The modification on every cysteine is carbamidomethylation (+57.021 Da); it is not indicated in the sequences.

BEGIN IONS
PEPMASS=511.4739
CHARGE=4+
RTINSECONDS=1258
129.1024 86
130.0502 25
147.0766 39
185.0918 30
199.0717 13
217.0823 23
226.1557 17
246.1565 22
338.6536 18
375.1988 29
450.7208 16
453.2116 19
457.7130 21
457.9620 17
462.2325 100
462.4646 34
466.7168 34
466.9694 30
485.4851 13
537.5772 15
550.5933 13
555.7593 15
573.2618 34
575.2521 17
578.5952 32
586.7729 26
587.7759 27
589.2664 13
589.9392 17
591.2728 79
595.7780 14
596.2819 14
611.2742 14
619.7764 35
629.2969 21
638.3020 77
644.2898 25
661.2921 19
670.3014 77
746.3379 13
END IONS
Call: DPKM[Oxidation]SETERQSM[Oxidation]ESERA [0.90]
Modifications: oxidation on M4 and oxidation on M12
Theoretical neutral mass: 2041.8681 Da
Matched intensity: 49%
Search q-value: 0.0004
Ions assigned:
m/z 462.23: y4+
m/z 591.27: y5+
m/z 638.30: y11-CH4SO++
m/z 670.30: y11++
m/z 619.78: y10++
m/z 573.26: y5-H2O+
m/z 185.09: a2+
m/z 375.20: y3+
m/z 587.78: y10-CH4SO++
m/z 644.29: b11-H2O++
m/z 246.16: y2+
m/z 661.29: y11-H2O++
m/z 575.25: b5+
m/z 589.27: PKM[Oxidation]SE internal

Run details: Peptides were generated by digestion with Asp-N. MS instrument: Orbitrap Exploris 480 | fragmentation: HCD.